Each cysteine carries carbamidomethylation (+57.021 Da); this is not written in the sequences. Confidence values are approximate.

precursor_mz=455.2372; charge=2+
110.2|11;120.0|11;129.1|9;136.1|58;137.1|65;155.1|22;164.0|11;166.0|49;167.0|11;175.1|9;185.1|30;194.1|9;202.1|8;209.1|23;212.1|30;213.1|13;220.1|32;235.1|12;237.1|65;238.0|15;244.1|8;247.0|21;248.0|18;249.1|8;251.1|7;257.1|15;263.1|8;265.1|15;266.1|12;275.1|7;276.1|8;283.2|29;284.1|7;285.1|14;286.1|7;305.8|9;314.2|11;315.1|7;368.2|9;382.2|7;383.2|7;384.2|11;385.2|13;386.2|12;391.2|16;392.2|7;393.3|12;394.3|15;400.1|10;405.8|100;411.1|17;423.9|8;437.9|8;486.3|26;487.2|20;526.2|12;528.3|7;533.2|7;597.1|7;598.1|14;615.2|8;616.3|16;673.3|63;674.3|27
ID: VHFDQAGK[+8.0142] [0.99]
PTMs: a heavy SILAC label on K8
Calculated monoisotopic mass: 908.4596 Da
Mass error: +0.3 ppm
Backbone bonds with an ion: 7 of 7
Peak assignments:
120.0,immonium F
137.1,y1-H2O
155.1,y1
194.1,y2-H2O
209.1,a2
212.1,y2
237.1,b2
283.2,y3
384.2,b3
405.8,y7 2+
411.1,y4
526.2,y5
673.3,y6
674.3,y6 M+1

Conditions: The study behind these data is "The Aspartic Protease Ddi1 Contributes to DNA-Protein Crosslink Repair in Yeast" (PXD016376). The sample is from Saccharomyces cerevisiae. Experimental condition: material: chromatin fraction. enzyme=trypsin. Mass spectrometer: Orbitrap Fusion. Fragmentation method: HCD. Fragments were measured at unit resolution, so match them within 0.5 m/z.